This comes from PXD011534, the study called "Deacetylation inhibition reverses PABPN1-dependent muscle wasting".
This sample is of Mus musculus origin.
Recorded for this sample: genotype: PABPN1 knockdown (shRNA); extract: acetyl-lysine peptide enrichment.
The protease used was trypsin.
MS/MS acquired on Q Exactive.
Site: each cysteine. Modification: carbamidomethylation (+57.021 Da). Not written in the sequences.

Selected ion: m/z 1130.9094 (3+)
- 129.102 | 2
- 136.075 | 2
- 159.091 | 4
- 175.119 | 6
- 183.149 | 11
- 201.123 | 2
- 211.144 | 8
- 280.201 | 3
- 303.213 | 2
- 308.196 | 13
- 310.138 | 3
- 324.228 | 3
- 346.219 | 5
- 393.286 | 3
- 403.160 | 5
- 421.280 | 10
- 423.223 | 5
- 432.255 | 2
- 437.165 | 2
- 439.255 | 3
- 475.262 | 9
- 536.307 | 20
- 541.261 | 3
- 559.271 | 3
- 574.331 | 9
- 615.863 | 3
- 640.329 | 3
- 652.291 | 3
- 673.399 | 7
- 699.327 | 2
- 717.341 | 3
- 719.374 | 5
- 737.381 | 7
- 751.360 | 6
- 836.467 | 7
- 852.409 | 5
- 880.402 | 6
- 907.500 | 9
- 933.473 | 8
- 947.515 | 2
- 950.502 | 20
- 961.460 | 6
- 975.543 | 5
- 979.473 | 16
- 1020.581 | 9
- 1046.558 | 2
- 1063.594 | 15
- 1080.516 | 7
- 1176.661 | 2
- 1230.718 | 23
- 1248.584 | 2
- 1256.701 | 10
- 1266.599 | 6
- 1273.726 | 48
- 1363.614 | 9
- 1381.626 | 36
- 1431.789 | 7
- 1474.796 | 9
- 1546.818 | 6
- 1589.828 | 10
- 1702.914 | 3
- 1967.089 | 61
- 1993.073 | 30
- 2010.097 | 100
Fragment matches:
175.119  y1 +R
346.219  y2 +K(+43.01)
475.262  y3 +E
574.331  y4 +V
673.399  y5 +V
836.467  y6 +Y
950.502  y7 +N
1063.594  y8 +I
1273.726  y10 +PI
1474.796  y13 +GGS
1589.828  y14 +D
1702.914  y15 +I
2010.097  y18 +PPI
559.271  b5
717.341  b7 +SA
880.402  b8 +Y
979.473  b9 +V
1080.516  b10 +T
1266.599  b11 +W
1381.626  b12 +D
933.473  y7-NH3
1046.558  y8-NH3
1256.701  y10-NH3
1993.073  y18-NH3
541.261  b5-H2O
699.327  b7-H2O
961.460  b9-H2O
1248.584  b11-H2O
1363.614  b12-H2O
201.123  a2
852.409  a8
183.149  internal PI-CO
211.144  internal PI
308.196  internal PPI
310.138  internal DPP
324.228  internal PII
403.160  internal TWD
421.280  internal PPII
423.223  internal DPPI
437.165  internal DSAY
439.255  internal PIID
536.307  internal PPIID
136.075  immonium Y
159.091  immonium W
Leading candidate: EVSKDSAYVTWDPPIIDGGSPIINYVVEK(+43.01)R
Estimated probability: 90%
PTMs: carbamylation on K29; Calculated monoisotopic mass: 3389.7143 Da; Mass error: -2.3 ppm; Explained intensity: 75%; Cleavages seen: 19 of 29; Protein: Titin (Ttn, A2ASS6)